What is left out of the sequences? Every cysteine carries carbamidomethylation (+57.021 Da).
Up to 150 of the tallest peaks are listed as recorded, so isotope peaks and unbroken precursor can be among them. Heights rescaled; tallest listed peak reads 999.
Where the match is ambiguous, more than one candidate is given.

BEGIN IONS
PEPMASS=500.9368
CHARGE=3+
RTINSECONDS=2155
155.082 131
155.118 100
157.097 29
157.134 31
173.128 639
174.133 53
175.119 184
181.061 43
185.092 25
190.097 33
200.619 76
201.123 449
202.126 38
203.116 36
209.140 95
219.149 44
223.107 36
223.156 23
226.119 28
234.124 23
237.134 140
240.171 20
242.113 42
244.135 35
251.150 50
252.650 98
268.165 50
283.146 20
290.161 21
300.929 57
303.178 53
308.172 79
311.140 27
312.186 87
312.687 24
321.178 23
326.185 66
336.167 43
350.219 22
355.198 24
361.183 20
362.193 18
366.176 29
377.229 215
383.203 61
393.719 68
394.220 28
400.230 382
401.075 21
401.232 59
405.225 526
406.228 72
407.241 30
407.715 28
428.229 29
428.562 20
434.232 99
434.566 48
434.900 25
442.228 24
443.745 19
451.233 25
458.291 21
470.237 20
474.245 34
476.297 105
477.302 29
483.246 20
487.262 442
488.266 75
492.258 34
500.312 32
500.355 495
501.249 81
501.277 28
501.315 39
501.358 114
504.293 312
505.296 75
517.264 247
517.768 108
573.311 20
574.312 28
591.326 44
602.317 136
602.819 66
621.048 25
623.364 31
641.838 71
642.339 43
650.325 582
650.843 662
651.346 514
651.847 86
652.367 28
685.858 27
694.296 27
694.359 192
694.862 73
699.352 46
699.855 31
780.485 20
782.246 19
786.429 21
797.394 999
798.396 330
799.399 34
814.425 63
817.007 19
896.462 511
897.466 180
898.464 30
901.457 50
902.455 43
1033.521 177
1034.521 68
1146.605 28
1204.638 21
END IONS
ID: LSPGLHVFYSPQR
How sure: 0.99
PTMs: none
Formula: C70H105N19O18
Calculated monoisotopic mass: 1499.7885 Da
Mass error: +0.0 ppm
Matched intensity: 77%
Bond coverage: 12 of 12
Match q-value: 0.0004
Precursor neutral mass: 1499.789 Da
Assignments:
175.119 → y1
303.178 → y2
400.230 → y3
200.619 → y3(2+)
487.262 → y4
244.135 → y4(2+)
650.325 → y5
797.394 → y6
896.462 → y7
1033.521 → y8
517.264 → y8(2+)
1146.605 → y9
602.317 → y10(2+)
650.843 → y11(2+)
434.232 → y11(3+)
694.359 → y12(2+)
201.123 → b2
355.198 → b4
383.203 → y3-NH3
470.237 → y4-NH3
641.838 → y11-H2O(2+)
173.128 → a2
155.082 → internal-PG
157.097 → internal-SP-CO
185.092 → internal-SP
209.140 → internal-HV-CO
223.156 → internal-LH-CO
226.119 → internal-PQ
237.134 → internal-HV
242.113 → internal-SPG
251.150 → internal-LH
268.165 → internal-PGL
283.146 → internal-FY-CO
308.172 → internal-GLH
311.140 → internal-FY
350.219 → internal-LHV
405.225 → internal-PGLH
407.241 → internal-GLHV
504.293 → internal-PGLHV
174.133 → a2+i
202.126 → b2+i
401.232 → y3+i
406.228 → internal-PGLH+i
434.566 → y11(3+)+i
434.900 → y11(3+)+2i
488.266 → y4+i
505.296 → internal-PGLHV+i
517.768 → y8(2+)+i
602.819 → y10(2+)+i
642.339 → y11-H2O(2+)+i
651.346 → y11(2+)+i
651.847 → y11(2+)+2i
694.862 → y12(2+)+i
798.396 → y6+i
799.399 → y6+2i
897.466 → y7+i
898.464 → y7+2i
1034.521 → y8+i

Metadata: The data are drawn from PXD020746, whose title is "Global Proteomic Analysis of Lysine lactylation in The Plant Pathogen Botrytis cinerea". Mycelia grown in YEPD, lysed in urea buffer, TCA/acetone precipitated, trypsin digested, high-pH reverse-phase fractionated, anti-lactyllysine immunoaffinity enriched; nanoLC C18 reversed-phase, Q Exactive Orbitrap data-dependent MS/MS. Conditions of this sample: organism: Botrytis cinerea; strain: B05.10; material: mycelium; genotype: wild type; medium: YEPD; extract: anti-lactyllysine enriched tryptic peptides. The protein sample was treated with trypsin for digestion. Note that the data were acquired on Q Exactive HF with HCD fragmentation.